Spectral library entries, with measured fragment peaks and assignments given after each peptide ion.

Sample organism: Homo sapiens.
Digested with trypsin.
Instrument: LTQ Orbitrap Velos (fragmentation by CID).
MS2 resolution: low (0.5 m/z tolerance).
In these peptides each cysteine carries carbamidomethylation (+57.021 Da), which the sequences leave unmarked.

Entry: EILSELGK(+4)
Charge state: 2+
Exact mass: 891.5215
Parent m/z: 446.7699
133.09: 1%
151.16: 1%
173.14: 2%
190.15: 3% "y2-H2O+"
197.08: 6%
199.12: 1%
201.01: 2%
207.12: 2%
208.16: 11% "y2+"
209.15: 2%
215.12: 4% "a2+"
225.11: 6% "b2-H2O+"
242.76: 1%
243.37: 2%
310.36: 7%
311.32: 2%
312.35: 2%
314.17: 1%
315.33: 2%
316.96: 3%
320.32: 3%
321.34: 18% "y3+"
322.30: 4%
325.66: 35% "y6++"
326.27: 10%
327.07: 1%
330.16: 3%
338.23: 25% "b3-H2O+"
339.39: 5%
341.06: 20%
342.07: 48%
343.05: 51%
344.03: 1%
357.18: 1%
360.08: 2%
361.13: 3%
379.30: 1%
396.29: 2%
397.31: 4%
407.29: 10%
408.33: 2%
419.87: 6%
449.37: 1%
450.31: 6% "y4+"
451.32: 4%
495.26: 1%
519.26: 5% "y5-H2O+"
520.25: 2%
536.25: 26%
537.25: 100% "y5+"
538.28: 31% "y5+ isotope"
539.19: 1%
547.27: 2%
554.24: 8% "b5-H2O+"
555.21: 2% "b5-H2O+ isotope"
618.01: 1%
632.51: 2%
645.30: 1%
649.36: 6%
650.40: 22% "y6+"
651.36: 12% "y6+ isotope"
667.37: 9% "b6-H2O+"
668.37: 3% "b6-H2O+ isotope"
724.44: 2%
Probability correct: 99%